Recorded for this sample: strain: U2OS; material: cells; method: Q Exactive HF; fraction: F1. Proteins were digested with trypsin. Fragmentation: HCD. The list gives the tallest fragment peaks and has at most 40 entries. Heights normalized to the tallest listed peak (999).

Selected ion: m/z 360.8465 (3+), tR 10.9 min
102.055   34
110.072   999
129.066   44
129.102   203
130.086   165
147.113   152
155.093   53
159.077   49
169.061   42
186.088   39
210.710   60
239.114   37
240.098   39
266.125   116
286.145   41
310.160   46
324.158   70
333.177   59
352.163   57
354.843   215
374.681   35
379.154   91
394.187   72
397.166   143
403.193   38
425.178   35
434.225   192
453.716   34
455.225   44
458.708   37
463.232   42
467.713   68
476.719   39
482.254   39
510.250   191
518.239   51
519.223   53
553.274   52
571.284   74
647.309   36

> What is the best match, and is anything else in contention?
HQMIHTGEK
Confidence in the match: 99%

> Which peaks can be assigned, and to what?
147.11 (y1), 333.18 (y3), 434.23 (y4), 571.28 (y5), 286.15 (y5++), 266.13 (b2), 397.17 (b3), 510.25 (b4), 647.31 (b5), 324.16 (b5++), 374.68 (b6++), 403.19 (b7++), 467.71 (b8++), 129.10 (y1-H2O), 130.09 (y1-NH3), 553.27 (y5-H2O), 463.23 (y8-H2O++), 379.15 (b3-H2O), 394.19 (b7-H2O++), 458.71 (b8-H2O++), 482.25 (a4), 354.84 (precursor-H2O+++), 159.08 (int. TG), 239.11 (int. HT), 425.18 (int. HTGE), 102.06 (imm(E)), 110.07 (imm(H))

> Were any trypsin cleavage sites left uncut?
Zero.